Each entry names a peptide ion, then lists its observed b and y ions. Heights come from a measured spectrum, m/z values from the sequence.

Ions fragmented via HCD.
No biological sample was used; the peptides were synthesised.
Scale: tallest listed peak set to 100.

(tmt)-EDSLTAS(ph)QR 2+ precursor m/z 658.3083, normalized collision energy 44
175.12 100 y(1)
303.18 13 y(2)
359.21 48 b(1)
474.24 45 b(2)
561.27 42 b(3)
674.36 30 b(4)
775.40 17 b(5)
846.44 4 b(6)

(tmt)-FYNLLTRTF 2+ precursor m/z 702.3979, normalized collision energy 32
166.09 9 y(1)
267.13 23 y(2)
377.24 54 b(1)
423.24 7 y(3)
524.28 12 y(4)
540.30 26 b(2)
569.33 100 b(7)^2
619.86 40 b(8)^2
637.37 17 y(5)
654.34 71 b(3)
750.45 16 y(6)
767.43 99 b(4)
864.49 28 y(7)
880.51 71 b(5)
981.56 26 b(6)
1027.56 66 y(8)

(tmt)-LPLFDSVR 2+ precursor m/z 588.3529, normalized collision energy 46
175.12 90 y(1)
274.19 10 y(2)
343.25 67 b(1)
361.22 100 y(3)
440.31 10 b(2)
476.25 9 y(4)
553.39 40 b(3)
623.31 9 y(5)
700.46 6 b(4)
736.40 8 y(6)
815.49 20 b(5)
833.45 41 y(7)
902.52 4 b(6)

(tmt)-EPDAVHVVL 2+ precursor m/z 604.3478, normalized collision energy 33
231.17 1 y(2)
359.21 2 b(1)
439.73 100 b(6)^2
467.30 2 y(4)
489.27 30 b(7)^2
538.80 7 b(8)^2
571.29 3 b(3)
642.33 4 b(4)
741.40 24 b(5)
878.46 2 b(6)

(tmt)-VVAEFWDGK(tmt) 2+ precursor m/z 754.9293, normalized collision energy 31
329.24 52 b(1)
376.28 6 y(1)
428.31 36 b(2)
433.30 100 y(2)
499.34 22 b(3)
548.32 20 y(3)
628.39 38 b(4)
734.40 24 y(4)
775.46 25 b(5)
881.47 30 y(5)
961.53 9 b(6)
1010.51 18 y(6)
1076.56 60 b(7)
1081.55 35 y(7)
1133.58 3 b(8)
1180.62 43 y(8)

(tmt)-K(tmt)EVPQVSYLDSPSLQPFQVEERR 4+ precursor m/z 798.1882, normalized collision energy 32
166.11 10 y(2)^2
175.12 10 y(1)
230.63 7 y(3)^2
294.22 2 b(1)^2
331.22 9 y(2)
358.74 53 b(2)^2
408.27 83 b(3)^2
456.80 7 b(4)^2
460.26 3 y(3)
520.83 56 b(5)^2
530.78 13 y(8)^2
570.36 39 b(6)^2
587.43 2 b(1)
589.31 1 y(4)
594.81 3 y(9)^2
613.88 34 b(7)^2
651.35 2 y(10)^2
688.37 2 y(5)
694.87 3 y(11)^2
695.41 18 b(8)^2
716.47 9 b(2)
743.39 17 y(12)^2
751.95 15 b(9)^2
786.91 100 y(13)^2
792.40 14 y(20)^3
809.47 51 b(10)^2
815.54 21 b(3)
844.42 21 y(14)^2
852.98 16 b(11)^2
900.97 18 y(15)^2
945.02 7 b(13)^2
982.50 12 y(16)^2
1001.57 3 b(14)^2
1005.88 1 b(22)^3
1026.01 27 y(17)^2
1040.65 3 b(5)
1060.55 7 y(8)
1065.60 3 b(15)^2
1075.55 13 y(18)^2
1188.10 30 y(20)^2
1188.61 35 y(9)
1226.75 1 b(7)
1237.64 1 y(21)^2

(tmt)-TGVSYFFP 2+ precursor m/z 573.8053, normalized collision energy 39
116.07 100 y(1)
263.14 23 y(2)
331.22 6 b(1)
388.24 11 b(2)
487.31 30 b(3)
574.34 79 b(4)
737.40 85 b(5)
884.47 42 b(6)
1031.54 4 b(7)